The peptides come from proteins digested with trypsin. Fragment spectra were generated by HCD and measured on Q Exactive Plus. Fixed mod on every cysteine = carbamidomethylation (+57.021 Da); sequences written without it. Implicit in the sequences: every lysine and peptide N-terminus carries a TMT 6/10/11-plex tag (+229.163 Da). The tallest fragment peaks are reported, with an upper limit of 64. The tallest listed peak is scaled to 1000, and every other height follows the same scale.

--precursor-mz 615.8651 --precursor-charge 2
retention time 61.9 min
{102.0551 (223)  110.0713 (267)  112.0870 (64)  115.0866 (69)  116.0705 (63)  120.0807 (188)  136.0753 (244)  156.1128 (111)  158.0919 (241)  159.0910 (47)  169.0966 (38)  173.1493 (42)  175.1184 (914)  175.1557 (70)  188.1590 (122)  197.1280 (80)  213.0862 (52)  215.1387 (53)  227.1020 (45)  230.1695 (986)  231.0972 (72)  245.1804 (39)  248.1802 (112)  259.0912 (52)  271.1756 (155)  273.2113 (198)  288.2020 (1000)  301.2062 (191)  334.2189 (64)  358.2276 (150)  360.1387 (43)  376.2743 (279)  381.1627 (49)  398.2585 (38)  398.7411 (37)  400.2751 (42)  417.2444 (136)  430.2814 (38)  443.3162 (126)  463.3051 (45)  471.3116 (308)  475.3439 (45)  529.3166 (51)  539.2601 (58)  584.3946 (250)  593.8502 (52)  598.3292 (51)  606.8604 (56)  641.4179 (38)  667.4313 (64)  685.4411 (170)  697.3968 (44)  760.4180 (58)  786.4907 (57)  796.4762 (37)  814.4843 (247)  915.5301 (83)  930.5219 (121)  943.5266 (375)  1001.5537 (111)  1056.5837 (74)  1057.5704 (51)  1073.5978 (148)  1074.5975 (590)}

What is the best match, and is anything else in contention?
1. QLTLEQ[Deamidated]LR, 98%

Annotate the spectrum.
102.0551: immonium E, 112.0870: immonium R-NH3, 158.0919: y_1-NH3, 175.1184: y_1, 197.1280: int. LT-H2O, 215.1387: int. LT, 230.1695: intact tag, 231.0972: int. EQ[Deamidated]-CO, 259.0912: int. EQ[Deamidated], 271.1756: y_2-NH3, 288.2020: y_2, 358.2276: b_1, 417.2444: y_3, 443.3162: a_2, 471.3116: b_2, 606.8604: precursor-H2O++, 667.4313: b_4-H2O, 685.4411: b_4, 760.4180: y_6, 786.4907: a_5, 796.4762: b_5-H2O, 814.4843: b_5, 915.5301: a_6, 943.5266: b_6